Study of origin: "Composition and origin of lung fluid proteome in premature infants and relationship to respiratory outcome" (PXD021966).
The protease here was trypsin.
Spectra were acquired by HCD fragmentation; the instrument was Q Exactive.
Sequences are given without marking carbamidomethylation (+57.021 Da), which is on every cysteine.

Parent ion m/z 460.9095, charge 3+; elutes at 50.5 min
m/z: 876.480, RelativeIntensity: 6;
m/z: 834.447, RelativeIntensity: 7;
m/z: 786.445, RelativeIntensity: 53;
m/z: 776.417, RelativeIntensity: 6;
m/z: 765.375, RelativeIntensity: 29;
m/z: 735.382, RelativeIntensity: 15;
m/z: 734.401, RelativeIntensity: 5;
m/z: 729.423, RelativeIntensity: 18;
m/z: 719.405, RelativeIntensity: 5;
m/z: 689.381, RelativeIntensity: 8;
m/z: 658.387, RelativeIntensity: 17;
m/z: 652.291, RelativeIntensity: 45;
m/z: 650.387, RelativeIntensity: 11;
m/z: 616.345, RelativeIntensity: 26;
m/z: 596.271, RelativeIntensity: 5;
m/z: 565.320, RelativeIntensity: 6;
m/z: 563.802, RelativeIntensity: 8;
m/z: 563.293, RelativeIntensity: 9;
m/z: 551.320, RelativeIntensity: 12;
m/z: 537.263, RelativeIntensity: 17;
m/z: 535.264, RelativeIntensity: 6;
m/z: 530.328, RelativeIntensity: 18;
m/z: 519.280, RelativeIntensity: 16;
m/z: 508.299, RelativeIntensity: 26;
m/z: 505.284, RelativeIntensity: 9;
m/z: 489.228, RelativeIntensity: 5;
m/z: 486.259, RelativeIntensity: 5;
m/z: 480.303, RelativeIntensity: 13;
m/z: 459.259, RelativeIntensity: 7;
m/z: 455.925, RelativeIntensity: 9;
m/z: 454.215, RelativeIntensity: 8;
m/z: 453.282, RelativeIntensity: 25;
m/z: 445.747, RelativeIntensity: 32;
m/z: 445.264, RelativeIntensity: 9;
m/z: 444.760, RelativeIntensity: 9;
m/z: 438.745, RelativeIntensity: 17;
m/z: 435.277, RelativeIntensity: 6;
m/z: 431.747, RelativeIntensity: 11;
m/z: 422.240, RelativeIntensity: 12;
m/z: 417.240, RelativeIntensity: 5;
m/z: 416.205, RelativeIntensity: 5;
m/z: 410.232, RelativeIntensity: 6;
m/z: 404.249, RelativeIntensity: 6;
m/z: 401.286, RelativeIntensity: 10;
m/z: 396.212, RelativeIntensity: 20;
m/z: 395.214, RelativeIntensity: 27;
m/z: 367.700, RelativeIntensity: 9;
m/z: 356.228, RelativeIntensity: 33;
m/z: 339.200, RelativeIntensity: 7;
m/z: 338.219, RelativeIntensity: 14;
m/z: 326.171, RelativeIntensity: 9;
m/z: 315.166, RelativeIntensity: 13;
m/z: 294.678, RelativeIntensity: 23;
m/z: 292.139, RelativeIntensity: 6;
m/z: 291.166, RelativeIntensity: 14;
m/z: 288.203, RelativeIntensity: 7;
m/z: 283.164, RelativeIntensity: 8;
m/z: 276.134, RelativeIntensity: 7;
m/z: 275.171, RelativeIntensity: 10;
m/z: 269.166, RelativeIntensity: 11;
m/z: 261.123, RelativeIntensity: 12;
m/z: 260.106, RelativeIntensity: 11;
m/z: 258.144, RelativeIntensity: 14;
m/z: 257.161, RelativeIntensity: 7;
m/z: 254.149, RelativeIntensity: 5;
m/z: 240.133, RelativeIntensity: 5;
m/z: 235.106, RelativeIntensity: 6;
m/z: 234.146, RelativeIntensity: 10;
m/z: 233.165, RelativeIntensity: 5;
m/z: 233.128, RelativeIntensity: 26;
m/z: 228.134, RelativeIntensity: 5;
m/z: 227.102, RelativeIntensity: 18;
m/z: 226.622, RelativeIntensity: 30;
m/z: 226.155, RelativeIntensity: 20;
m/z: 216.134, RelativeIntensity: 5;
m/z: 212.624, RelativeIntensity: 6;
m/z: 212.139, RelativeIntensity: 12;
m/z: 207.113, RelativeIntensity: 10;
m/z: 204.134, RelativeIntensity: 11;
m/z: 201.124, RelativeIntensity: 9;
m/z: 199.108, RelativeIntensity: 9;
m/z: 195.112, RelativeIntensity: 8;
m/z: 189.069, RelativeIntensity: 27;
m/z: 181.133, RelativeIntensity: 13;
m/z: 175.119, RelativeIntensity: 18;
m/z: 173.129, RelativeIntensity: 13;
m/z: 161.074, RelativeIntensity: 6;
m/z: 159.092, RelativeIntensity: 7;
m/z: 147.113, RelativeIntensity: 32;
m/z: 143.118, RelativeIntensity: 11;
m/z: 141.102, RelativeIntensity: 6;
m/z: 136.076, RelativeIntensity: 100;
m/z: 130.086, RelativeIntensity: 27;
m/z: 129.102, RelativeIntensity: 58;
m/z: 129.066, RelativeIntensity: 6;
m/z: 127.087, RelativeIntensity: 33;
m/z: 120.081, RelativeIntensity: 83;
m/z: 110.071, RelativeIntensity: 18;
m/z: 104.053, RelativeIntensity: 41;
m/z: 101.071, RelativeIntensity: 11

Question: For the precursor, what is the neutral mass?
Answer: By the relation M = (m/z − 1.00728) × 3, M is 1379.707 Da.

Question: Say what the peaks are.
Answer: 147.113: y1 +K, 275.171: y2 +Q, 422.240: y3 +F, 537.263: y4 +D, 652.291: y5 +D, 765.375: y6 +L, 356.228: b3 +KVQ, 453.282: b4 +P, 616.345: b5 +Y, 729.423: b6 +L, 129.102: y1-H2O, 130.086: y1-NH3, 257.161: y2-H2O, 258.144: y2-NH3, 338.219: b3-H2O, 339.200: b3-NH3, 101.071: Imm-Q, 120.081: Imm-F, 136.076: Imm-Y

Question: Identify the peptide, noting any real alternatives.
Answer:
1) KVQPYLDDFQK	99%

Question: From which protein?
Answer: Apolipoprotein A-I (APOA1, P02647), residues 120 to 130.

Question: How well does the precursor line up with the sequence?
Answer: The mass error is -1.3 ppm, as the calculated m/z is 460.9101.

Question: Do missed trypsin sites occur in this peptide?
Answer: Yes: after K1 (1 in all).